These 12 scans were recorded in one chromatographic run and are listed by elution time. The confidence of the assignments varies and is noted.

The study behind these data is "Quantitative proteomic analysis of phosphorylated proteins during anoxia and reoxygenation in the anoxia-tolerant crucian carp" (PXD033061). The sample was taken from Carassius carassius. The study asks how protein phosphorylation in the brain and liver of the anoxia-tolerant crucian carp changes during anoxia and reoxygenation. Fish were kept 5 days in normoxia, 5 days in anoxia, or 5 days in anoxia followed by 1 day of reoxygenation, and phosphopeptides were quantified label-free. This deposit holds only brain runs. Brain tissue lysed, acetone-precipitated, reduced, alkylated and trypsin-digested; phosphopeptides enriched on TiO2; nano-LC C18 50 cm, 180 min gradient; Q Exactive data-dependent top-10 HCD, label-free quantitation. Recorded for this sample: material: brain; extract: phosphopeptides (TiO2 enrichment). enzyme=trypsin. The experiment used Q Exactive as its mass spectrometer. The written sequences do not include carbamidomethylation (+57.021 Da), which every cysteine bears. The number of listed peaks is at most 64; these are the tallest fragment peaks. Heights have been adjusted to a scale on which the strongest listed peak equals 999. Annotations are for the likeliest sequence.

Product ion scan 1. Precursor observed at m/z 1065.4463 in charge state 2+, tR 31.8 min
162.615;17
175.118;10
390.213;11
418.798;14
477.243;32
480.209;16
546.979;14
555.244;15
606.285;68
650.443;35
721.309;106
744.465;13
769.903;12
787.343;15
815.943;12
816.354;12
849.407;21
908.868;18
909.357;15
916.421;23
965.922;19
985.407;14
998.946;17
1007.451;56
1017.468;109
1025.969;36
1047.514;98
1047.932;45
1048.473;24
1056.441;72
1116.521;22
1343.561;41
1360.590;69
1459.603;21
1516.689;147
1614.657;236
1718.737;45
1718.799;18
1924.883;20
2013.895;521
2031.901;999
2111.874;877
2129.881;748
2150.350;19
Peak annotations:
mz,ion
2129.881,p
1614.657,y14
1516.689,y14-H3PO4
721.309,y6
1047.514,y9
1056.441,p-H2O^2
1360.590,y12-H3PO4
606.285,y5
1718.737,y16-H3PO4
1343.561,y11
477.243,y4
916.421,y17-H3PO4^2
1116.521,y10-H3PO4
849.407,y7
908.868,y16^2
787.343,b8
555.244,b6-H2O
985.407,b10-H3PO4
816.354,y15-H3PO4^2
390.213,y3
175.118,y1
Interpretation: EAISN(deam)GVDES(ph)PTKDESSQR (prob. 0.90)
Bond coverage: 10 of 18 | Observed mass: 2128.878 Da

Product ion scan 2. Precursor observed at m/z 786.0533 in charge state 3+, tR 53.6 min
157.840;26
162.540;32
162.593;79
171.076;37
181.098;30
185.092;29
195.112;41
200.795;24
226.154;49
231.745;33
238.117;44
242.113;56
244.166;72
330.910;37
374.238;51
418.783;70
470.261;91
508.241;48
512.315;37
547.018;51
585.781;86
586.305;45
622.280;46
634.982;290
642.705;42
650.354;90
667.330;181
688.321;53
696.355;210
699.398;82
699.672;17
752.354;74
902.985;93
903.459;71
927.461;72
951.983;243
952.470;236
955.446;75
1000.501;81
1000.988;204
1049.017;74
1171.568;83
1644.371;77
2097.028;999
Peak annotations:
mz,ion
2097.028,y19
696.355,y6
902.985,y17-H3PO4^2
470.261,y4
585.781,y10^2
1000.501,y18^2
1049.017,y19^2
244.166,y2
242.113,b3-H2O
226.154,y2-H2O
508.241,internal PPSPE
195.112,internal PP
171.076,b2-H2O
185.092,internal PS
Interpretation: STAPPPPSPEPKPPVT(ph)PEPEPK (prob. 0.80); else STAPPPPS(ph)PEPKPPVTPEPEPK (prob. 0.10)
Positional isomers that this scan does not fully resolve.
Observed mass: 2355.138 Da

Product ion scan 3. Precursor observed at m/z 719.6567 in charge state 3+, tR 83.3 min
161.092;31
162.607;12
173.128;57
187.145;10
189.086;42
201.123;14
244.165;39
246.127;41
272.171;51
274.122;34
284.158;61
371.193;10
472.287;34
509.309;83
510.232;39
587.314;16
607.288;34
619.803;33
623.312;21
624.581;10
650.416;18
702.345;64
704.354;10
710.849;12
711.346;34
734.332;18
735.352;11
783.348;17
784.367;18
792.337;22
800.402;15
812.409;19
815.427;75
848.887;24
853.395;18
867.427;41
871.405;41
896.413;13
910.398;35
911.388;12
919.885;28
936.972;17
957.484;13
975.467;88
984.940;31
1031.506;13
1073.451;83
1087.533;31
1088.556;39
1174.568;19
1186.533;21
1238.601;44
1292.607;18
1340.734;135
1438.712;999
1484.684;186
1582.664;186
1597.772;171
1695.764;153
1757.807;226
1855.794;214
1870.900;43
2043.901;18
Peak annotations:
mz,ion
1757.807,y16-H3PO4
1855.794,y16
1484.684,y14-H3PO4
1582.664,y14
1597.772,y15-H3PO4
1695.764,y15
975.467,y9-H3PO4
1073.451,y9
509.309,y5-H3PO4
284.158,b3-H2O
1870.900,y17-H3PO4
189.086,b2
246.127,internal LC-CO
1088.556,y10-H3PO4
244.165,y2
510.232,y4
910.398,y8
607.288,y5
274.122,internal LC
984.940,y17^2
161.092,a2
919.885,y16-NH3^2
1186.533,y10
812.409,y8-H3PO4
734.332,y13^2
Interpretation: STLCIN(deam)GSHIYSSEPVS(ph)PK (prob. 0.90)
Bond coverage: 11 of 18 | Observed mass: 2155.948 Da

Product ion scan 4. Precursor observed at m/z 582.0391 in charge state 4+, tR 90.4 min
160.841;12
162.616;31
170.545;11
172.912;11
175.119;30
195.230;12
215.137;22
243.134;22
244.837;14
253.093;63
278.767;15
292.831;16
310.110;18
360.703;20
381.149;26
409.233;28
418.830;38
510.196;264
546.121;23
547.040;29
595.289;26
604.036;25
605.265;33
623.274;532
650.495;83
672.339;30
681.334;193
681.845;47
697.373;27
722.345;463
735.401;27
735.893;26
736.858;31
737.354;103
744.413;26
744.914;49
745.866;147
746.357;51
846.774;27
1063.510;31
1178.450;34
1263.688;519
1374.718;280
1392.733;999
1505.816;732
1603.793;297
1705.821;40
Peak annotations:
mz,ion
1392.733,y13-H3PO4
1505.816,y14-H3PO4
623.274,b6
1263.688,y12-H3PO4
722.345,b7
1603.793,y14
510.196,b5
681.334,y12^2
745.866,y13^2
737.354,y13-NH3^2
253.093,b2
605.265,b6-H2O
736.858,y13-H2O^2
175.119,y1
672.339,y12-H2O^2
409.233,y3
381.149,b4
215.137,internal TL
243.134,internal EI
310.110,b3
Interpretation: DHGAEIVIETLRLSGGTS(ph)PHR (prob. 0.75); else DHGAEIVIETLRLS(ph)GGTSPHR (prob. 0.15); else DHGAEIVIETLRLSGGT(ph)SPHR (prob. 0.10)
Positional isomers that this scan does not fully resolve.
Observed mass: 2324.127 Da

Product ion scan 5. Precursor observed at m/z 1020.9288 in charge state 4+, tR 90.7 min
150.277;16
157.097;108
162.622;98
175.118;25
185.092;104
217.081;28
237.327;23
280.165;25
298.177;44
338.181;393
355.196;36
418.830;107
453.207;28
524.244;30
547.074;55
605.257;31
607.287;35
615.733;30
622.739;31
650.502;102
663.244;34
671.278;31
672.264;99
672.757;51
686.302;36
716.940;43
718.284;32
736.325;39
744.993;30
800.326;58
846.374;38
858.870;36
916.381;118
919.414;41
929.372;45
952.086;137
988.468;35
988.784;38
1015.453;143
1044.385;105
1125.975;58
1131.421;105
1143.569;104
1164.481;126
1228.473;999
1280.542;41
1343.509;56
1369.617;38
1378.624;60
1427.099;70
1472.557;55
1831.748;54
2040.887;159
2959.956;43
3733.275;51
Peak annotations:
mz,ion
338.181,y2
1015.453,b10
916.381,b9
157.097,a2
185.092,b2
298.177,b3
686.302,b7
355.196,b4
524.244,y4
453.207,y3
280.165,b3-H2O
175.118,y1
Interpretation: SPLGSEDTEVKT(ph)PGSAGGQ(deam)HTFPYVEDPSDEEMADYR at M+1 (prob. 0.35); else SPLGSEDTEVKTPGSAGGQHTFPYVEDPS(ph)DEEMADYR at M+2 (prob. 0.20); else SPLGSEDTEVKT(ph)PGSAGGQHTFPYVEDPSDEEMADYR at M+2 (prob. 0.15); else SPLGSEDTEVKTPGS(ph)AGGQHTFPYVEDPSDEEMADYR at M+2 (prob. 0.10)
Observed mass: 4079.686 Da (M+1 peak)

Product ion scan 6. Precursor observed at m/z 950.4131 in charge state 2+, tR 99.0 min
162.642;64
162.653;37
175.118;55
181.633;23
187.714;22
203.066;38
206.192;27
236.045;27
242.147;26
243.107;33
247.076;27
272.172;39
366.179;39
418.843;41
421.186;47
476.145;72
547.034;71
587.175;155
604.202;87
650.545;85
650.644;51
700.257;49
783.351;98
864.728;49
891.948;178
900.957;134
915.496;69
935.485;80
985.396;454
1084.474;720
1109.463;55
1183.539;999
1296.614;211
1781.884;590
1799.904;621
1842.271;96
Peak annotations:
mz,ion
1183.539,y10
1084.474,y9
985.396,y8
1296.614,y11
587.175,b5-NH3
783.351,y6
604.202,b5
476.145,b4
175.118,y1
700.257,b6-NH3
421.186,y3
203.066,internal SD
243.107,internal NQ
247.076,b2
Interpretation: DMDNQIVVSDYAQMDR (prob. 0.99)
Bond coverage: 9 of 15 | Observed mass: 1898.812 Da | Peptide ends: one end was not made by the enzyme

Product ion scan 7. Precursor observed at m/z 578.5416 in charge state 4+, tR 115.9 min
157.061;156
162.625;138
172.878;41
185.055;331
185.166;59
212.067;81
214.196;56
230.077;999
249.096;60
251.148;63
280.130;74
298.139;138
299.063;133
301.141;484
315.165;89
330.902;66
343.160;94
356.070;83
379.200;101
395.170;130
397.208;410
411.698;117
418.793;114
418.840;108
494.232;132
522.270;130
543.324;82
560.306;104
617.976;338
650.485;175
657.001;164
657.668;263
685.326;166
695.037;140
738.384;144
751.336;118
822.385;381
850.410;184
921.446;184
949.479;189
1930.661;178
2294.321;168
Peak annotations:
mz,ion
230.077,b2
822.385,y6
949.479,b8
921.446,y7
685.326,y5
657.001,y16^3
738.384,y12^2
494.232,internal VEQH
522.270,y4
411.698,y6^2
560.306,y9^2
343.160,b3
315.165,a3
212.067,b2-H2O
Interpretation: NN(deam)LVEQHIQDVVVHYNFNK (prob. 0.55); else N(deam)NLVEQHIQDVVVHYNFNK (prob. 0.45)
Positional isomers that this scan does not fully resolve.
Observed mass: 2310.137 Da

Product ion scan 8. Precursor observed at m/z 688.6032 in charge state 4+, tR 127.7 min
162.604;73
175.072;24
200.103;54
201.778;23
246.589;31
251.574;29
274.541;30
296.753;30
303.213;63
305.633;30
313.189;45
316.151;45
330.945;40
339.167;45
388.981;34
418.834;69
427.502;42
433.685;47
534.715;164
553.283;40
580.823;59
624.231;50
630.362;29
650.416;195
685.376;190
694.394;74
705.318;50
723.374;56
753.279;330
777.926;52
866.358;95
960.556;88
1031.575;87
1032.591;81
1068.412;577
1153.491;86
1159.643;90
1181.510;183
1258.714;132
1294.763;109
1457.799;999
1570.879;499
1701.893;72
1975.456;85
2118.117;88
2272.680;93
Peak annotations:
mz,ion
1457.799,y13
1068.412,b9
1570.879,y14
753.279,b6
685.376,y12-NH3^2
1181.510,b10
534.715,b9^2
1258.714,y11
866.358,b7
1159.643,y10
960.556,y8
1031.575,y9
303.213,y2
200.103,internal AQ
624.231,b5
433.685,b7^2
316.151,internal ISD
313.189,internal LAQ
Interpretation: NN(deam)HQEEISDLLAQVQASQITVEKR (prob. 0.45); else N(deam)NHQEEISDLLAQVQASQITVEKR (prob. 0.35); else NNHQ(deam)EEISDLLAQVQASQITVEKR (prob. 0.05)
Positional isomers that this scan does not fully resolve.
Observed mass: 2750.384 Da

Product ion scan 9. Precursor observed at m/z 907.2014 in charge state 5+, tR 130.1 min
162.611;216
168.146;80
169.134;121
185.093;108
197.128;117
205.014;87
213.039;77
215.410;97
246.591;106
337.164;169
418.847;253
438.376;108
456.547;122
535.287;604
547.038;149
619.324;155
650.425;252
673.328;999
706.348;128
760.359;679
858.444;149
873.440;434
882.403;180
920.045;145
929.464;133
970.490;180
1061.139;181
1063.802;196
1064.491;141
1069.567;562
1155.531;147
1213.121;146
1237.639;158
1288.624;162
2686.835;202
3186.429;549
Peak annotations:
mz,ion
673.328,b7
760.359,b8
873.440,b9
970.490,b10
Interpretation: AQSASVESIPEVLEDRDLLADQS(ph)DSAS(ph)VHDMDYVNPRGVR at M+1 (prob. 0.10); else AQSASVESIPEVLEDRDLLADQS(ph)DS(ph)ASVHDMDYVNPRGVR at M+1 (prob. 0.10); else AQSASVESIPEVLEDRDLLADQS(ph)DSASVHDMDY(ph)VN(deam)PRGVR (prob. 0.10); else AQSASVESIPEVLEDRDLLADQSDS(ph)AS(ph)VHDMDYVNPRGVR at M+1 (prob. 0.10)
Observed mass: 4530.971 Da (M+1 peak)

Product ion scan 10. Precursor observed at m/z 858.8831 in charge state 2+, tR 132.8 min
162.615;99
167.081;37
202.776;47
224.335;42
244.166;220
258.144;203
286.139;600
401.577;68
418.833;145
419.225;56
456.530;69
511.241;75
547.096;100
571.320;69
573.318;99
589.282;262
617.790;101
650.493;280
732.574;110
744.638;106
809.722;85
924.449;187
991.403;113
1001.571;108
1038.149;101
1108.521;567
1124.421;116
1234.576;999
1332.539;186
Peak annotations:
mz,ion
1234.576,y12-H3PO4
286.139,b3
1108.521,y10
589.282,y11-H3PO4^2
244.166,y2
258.144,a3
924.449,y8
1332.539,y12
617.790,y12-H3PO4^2
573.318,y5
511.241,b6-H3PO4
Interpretation: DGLVGS(ph)PSGYMESLPK (prob. 0.90)
Bond coverage: 6 of 15 | Observed mass: 1715.752 Da | Peptide ends: one end was not made by the enzyme

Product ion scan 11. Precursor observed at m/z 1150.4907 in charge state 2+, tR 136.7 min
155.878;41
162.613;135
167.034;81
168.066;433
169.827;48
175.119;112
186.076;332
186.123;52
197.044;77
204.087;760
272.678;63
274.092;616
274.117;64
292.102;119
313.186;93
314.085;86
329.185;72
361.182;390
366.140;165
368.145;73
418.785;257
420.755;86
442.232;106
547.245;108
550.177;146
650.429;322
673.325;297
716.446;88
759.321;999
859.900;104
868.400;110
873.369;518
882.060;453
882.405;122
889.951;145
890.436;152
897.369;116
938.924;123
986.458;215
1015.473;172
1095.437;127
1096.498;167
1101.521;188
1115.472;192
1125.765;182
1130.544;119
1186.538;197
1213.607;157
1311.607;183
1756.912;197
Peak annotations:
mz,ion
759.321,y7
873.369,y8
361.182,y3
986.458,y9
1186.538,y11
1015.473,b9-H3PO4
1095.437,b9-H2O
175.119,y1
868.400,b8-H3PO4
547.245,y5
442.232,b4
313.186,b3
Interpretation: ALQELS(ph)DEFAELNPDADGER at M+1 (prob. 0.99)
Bond coverage: 9 of 19 | Observed mass: 2298.967 Da (M+1 peak)

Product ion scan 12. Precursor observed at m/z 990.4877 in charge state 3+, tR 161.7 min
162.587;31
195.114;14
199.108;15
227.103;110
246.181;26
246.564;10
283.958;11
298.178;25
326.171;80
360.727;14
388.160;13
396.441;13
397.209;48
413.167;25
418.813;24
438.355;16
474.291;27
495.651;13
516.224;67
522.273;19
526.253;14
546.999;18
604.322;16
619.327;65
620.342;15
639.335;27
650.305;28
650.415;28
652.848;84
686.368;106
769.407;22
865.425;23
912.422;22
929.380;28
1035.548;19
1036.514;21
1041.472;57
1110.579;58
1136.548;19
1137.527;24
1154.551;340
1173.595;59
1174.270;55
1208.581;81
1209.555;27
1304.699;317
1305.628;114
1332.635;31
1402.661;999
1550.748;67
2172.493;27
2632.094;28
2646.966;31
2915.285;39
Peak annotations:
mz,ion
1154.551,b11
686.368,y6
1208.581,y10
326.171,internal PEV
1550.748,b15
516.224,b5
1110.579,y10-H3PO4
1041.472,b10
397.209,internal PEVA
639.335,internal PGEELL
474.291,y4
246.181,y2
413.167,internal PGEE
1137.527,b11-NH3
769.407,y7-H3PO4
1136.548,b11-H2O
526.253,internal PGEEL
388.160,b4
Interpretation: AMGQQPGEELLPEVAPLPLMT(ph)PDVEVK at M+1 (prob. 0.90)
Bond coverage: 9 of 26 | Observed mass: 2968.441 Da (M+1 peak)